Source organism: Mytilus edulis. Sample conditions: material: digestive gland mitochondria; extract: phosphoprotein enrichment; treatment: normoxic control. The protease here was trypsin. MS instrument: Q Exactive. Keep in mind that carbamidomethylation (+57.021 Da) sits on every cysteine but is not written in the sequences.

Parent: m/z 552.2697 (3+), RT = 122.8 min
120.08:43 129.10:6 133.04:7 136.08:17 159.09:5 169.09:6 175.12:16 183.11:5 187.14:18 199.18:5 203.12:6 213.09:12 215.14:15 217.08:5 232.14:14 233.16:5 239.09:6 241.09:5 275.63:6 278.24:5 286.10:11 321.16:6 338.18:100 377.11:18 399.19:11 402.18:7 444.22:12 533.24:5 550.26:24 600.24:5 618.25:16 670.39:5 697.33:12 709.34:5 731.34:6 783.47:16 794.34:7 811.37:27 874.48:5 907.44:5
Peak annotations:
y1 +R	175.12
y2 +Y	338.18
y4 +PD	550.26
y4^2	275.63
y5 +F	697.33
y6 +N	811.37
b2 +TD	217.08
b3 +C	377.11
b5 +LQ	618.25
b6 +I	731.34
y2-17	321.16
y4-17	533.24
y6-17	794.34
y7-17	907.44
b5-18	600.24
internal-PD	213.09
internal-CLQ	402.18
imm(F)	120.08
imm(C(cam))	133.04
imm(Y)	136.08
Candidate: TDCLQILNFPDYR [confident]
Modified residues: only the fixed ones | Formula: C73H111N19O23S | Theoretical neutral mass: 1653.7821 Da | Precursor error: +3.1 ppm | Backbone bonds with an ion: 9 of 12 | Species: Mytilus edulis | Observed mass: 1653.787 Da | Order taken from the database: T1-D2, L4-Q5, P10-D11